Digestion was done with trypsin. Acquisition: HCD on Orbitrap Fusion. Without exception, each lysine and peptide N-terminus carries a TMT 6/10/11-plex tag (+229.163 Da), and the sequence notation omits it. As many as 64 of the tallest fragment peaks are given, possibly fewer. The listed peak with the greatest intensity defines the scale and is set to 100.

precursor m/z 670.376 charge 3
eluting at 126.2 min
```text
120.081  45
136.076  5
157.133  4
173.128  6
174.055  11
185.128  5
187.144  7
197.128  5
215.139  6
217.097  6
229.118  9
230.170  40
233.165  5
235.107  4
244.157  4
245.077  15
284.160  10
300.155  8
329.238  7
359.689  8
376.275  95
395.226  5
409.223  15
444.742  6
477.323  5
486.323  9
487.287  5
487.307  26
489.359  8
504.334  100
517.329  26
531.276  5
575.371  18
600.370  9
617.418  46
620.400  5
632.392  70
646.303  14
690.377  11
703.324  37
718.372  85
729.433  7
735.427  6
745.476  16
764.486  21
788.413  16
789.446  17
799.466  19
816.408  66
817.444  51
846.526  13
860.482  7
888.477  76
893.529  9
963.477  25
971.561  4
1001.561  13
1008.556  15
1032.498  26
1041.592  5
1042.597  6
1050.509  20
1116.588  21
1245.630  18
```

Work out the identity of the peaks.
{"120.081": "imm(F)", "187.144": "internal IT-CO", "197.128": "internal IT-H2O", "215.139": "internal IT", "217.097": "internal FS-H2O", "230.170": "cleaved tag", "235.107": "internal FS", "244.157": "y2-NH3++", "376.275": "y1", "486.323": "y2-H2O", "487.307": "y2-NH3", "504.334": "y2", "531.276": "b2", "575.371": "y3", "632.392": "y4", "646.303": "b3", "703.324": "b4", "745.476": "y5", "788.413": "a5", "816.408": "b5", "846.526": "y6", "963.477": "b6", "1032.498": "b7-H2O", "1050.509": "b7"}

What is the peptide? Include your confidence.
WDDGIFSITLGAQK - 0.99

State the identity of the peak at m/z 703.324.
The ion at m/z 703.324 is b4, corresponding to the first 4 residues (WDDG), charge 1+.

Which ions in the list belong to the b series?
b2, b3, b4, b5, b6 and b7.